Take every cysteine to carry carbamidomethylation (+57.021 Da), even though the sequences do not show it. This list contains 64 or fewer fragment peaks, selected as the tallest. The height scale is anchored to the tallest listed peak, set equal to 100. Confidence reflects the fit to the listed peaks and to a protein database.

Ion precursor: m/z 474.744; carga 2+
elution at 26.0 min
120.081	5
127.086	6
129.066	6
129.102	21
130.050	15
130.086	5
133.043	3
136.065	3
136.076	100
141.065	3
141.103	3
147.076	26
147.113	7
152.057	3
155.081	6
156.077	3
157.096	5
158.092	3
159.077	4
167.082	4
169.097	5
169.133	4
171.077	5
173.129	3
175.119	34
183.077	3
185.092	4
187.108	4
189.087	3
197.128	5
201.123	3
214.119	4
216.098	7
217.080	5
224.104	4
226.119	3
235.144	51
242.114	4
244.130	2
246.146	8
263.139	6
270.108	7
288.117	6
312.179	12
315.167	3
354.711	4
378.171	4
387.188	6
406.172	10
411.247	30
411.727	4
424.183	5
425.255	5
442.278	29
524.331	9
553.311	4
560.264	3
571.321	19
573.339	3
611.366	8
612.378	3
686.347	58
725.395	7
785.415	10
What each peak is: 175.119 y1 +R | 442.278 y4 +PAV | 571.321 y5 +E | 686.347 y6 +D | 785.415 y7 +V | 263.139 b2 +YV | 158.092 y1-NH3 | 425.255 y4-NH3 | 553.311 y5-H2O | 235.144 a2 | 141.103 PA-CO internal | 169.097 PA internal | 136.076 imm Y
Candidate peptides:
1) YVDEPAVR, 99%
Theoretical neutral mass: 947.4712 Da | Cleavages seen: 5 of 7 | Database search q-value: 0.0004 | Neutral mass: 947.473 Da

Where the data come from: The sample was sourced from Sporothrix sp. The peptides come from proteins digested with trypsin. Acquisition: HCD on Orbitrap Exploris 480.